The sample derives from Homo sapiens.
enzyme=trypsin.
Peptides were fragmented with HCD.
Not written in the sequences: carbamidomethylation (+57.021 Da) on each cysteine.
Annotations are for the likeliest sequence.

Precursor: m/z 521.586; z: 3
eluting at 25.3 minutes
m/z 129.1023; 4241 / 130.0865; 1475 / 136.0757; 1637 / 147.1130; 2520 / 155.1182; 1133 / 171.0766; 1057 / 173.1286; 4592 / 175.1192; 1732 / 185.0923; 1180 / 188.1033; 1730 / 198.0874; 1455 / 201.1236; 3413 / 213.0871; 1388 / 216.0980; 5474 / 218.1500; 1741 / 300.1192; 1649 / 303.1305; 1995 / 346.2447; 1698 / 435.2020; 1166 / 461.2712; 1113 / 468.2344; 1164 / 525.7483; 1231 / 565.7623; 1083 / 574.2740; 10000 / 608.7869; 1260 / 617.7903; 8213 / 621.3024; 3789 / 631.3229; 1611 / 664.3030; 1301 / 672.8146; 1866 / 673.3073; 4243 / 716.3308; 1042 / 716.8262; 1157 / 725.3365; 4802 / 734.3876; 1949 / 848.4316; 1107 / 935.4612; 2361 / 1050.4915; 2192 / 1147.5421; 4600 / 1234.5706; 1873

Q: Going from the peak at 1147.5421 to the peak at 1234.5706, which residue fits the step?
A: The separation is 87.0285, consistent with serine (S) at residue mass 87.0320.

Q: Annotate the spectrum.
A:
147.1130  y1
218.1500  y2
346.2447  y3
461.2712  y4
621.3024  y5
734.3876  y6
848.4316  y7
935.4612  y8
468.2344  y8++
1050.4915  y9
525.7483  y9++
1147.5421  y10
574.2740  y10++
1234.5706  y11
617.7903  y11++
725.3365  y13++
201.1236  b2
673.3073  b12++
129.1023  y1-H2O
130.0865  y1-NH3
565.7623  y10-NH3++
608.7869  y11-H2O++
672.8146  y12-H2O++
716.3308  y13-H2O++
716.8262  y13-NH3++
664.3030  b12-H2O++
173.1286  a2
185.0923  int(SP)
188.1033  int(SQ-CO)
198.0874  int(SQ-H2O)
213.0871  int(PD)
216.0980  int(SQ)
300.1192  int(SPD)
303.1305  int(SQS)

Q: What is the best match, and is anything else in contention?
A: LSQSPDSNLCDKAK [0.99]

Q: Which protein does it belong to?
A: Armadillo repeat-containing protein 8 (ARMC8, Q8IUR7), residues 652 to 665.

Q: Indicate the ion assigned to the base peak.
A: m/z 574.2740 is y10++: the last 10 residues (PDSNLCDKAK), charge 2+.

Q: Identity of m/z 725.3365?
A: The peak at m/z 725.3365 belongs to y13++, i.e. the last 13 residues (SQSPDSNLCDKAK), charge 2+.